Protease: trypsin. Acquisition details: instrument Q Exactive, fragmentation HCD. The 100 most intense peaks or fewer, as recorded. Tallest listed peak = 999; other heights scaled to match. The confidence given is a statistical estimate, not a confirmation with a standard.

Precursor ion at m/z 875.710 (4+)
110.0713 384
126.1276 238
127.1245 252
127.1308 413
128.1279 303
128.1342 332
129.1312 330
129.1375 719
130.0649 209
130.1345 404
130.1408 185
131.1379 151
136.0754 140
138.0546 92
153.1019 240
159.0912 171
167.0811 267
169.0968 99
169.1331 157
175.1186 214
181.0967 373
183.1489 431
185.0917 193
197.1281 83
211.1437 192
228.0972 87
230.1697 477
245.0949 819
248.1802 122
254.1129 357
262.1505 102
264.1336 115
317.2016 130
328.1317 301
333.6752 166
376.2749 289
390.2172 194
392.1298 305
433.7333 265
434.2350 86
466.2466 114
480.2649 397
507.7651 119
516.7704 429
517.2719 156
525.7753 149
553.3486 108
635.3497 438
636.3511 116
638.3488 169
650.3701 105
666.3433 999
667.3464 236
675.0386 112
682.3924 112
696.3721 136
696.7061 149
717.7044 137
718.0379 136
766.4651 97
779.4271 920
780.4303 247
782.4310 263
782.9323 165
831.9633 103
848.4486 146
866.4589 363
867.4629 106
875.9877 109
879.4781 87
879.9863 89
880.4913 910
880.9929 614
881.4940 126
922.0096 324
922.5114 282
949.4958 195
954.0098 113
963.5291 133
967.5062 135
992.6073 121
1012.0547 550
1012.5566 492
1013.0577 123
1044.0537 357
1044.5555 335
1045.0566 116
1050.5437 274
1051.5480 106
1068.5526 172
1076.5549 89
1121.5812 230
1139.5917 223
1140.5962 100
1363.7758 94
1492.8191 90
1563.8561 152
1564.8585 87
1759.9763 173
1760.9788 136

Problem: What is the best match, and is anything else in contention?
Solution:
1. (tmt)-SYWLSTTAPLPM(ox)M(ox)PVAEEEIK(tmt)PYISR (confidence 99%)

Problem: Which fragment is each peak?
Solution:
126.1276 reporter ion
127.1245 reporter ion
127.1308 reporter ion
128.1279 reporter ion
128.1342 reporter ion
129.1312 reporter ion
129.1375 reporter ion
130.1345 reporter ion
130.1408 reporter ion
131.1379 reporter ion
136.0754 imm. Y
159.0912 imm. W
169.0968 internal AP
169.1331 internal PV-CO
175.1186 y1
183.1489 internal PL-CO
197.1281 internal PV
211.1437 internal PL
230.1697 whole tag
245.0949 internal PM(ox)
262.1505 y2
317.2016 b1
392.1298 internal PM(ox)M(ox)
480.2649 b2
553.3486 y7^2+
635.3497 y5
636.3511 y5 M+1
638.3488 a3
666.3433 b3
667.3464 b3 M+1
682.3924 y9^2+
717.7044 y16^3+
718.0379 y16^3+ M+1
779.4271 b4
780.4303 b4 M+1
782.4310 y11^2+
782.9323 y11^2+ M+1
831.9633 y12^2+
848.4486 b5-H2O
866.4589 b5
867.4629 b5 M+1
880.4913 y13^2+
880.9929 y13^2+ M+1
881.4940 y13^2+ M+2
922.0096 y14-CH4SO^2+
922.5114 y14-CH4SO^2+ M+1
949.4958 b6-H2O
954.0098 y14^2+
967.5062 b6
992.6073 y6
1050.5437 b7-H2O
1051.5480 b7-H2O M+1
1068.5526 b7
1121.5812 b8-H2O
1139.5917 b8
1140.5962 b8 M+1
1363.7758 y9
1492.8191 y10
1563.8561 y11
1564.8585 y11 M+1
1759.9763 y13
1760.9788 y13 M+1

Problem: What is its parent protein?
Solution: Collagen alpha-2(IV) chain (Col4a2, P08122), residues 1559 to 1584.

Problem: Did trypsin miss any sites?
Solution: There are none.

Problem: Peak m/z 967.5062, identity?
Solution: Identity of m/z 967.5062: b6 - the first 6 residues (SYWLST), charge 1+.